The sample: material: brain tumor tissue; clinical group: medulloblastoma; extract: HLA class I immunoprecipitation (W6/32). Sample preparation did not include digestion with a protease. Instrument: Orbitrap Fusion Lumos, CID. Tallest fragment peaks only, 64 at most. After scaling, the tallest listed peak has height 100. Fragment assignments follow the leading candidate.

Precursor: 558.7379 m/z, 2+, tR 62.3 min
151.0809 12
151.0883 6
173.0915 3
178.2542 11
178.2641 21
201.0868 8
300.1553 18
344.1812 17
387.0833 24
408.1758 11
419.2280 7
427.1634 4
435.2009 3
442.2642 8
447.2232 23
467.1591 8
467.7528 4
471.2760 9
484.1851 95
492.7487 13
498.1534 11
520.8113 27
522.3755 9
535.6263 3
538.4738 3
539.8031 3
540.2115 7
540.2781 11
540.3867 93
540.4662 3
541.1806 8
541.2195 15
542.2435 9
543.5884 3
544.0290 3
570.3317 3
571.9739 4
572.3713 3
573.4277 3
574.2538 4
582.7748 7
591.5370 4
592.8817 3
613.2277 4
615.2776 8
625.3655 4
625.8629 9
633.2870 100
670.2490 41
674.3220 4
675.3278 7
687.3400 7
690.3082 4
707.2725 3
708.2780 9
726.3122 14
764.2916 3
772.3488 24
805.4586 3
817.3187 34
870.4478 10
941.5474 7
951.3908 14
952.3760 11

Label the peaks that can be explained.
633.29 = b6, 484.19 = y4, 670.25 = y6, 817.32 = y7, 447.22 = b4, 300.16 = b3, 951.39 = b9, 201.09 = b2, 615.28 = b6-H2O, 467.16 = y4-NH3, 419.23 = a4, 690.31 = b7, 613.23 = y5, 427.16 = y3, 173.09 = a2

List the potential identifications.
* AEVFGEGNM[Oxidation]F [secure, 99%]

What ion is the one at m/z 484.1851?
The identity of the m/z 484.1851 peak is y4: the last 4 residues (GNMF), charge 1+.

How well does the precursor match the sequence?
Against the calculated m/z of 558.7370, the error is +1.7 ppm.

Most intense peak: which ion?
The ion observed at m/z 633.2870 is b6. It represents the first 6 residues (AEVFGE), charge 1+.

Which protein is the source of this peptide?
Ubiquitin carboxyl-terminal hydrolase 24 (USP24, Q9UPU5), residues 256 to 265.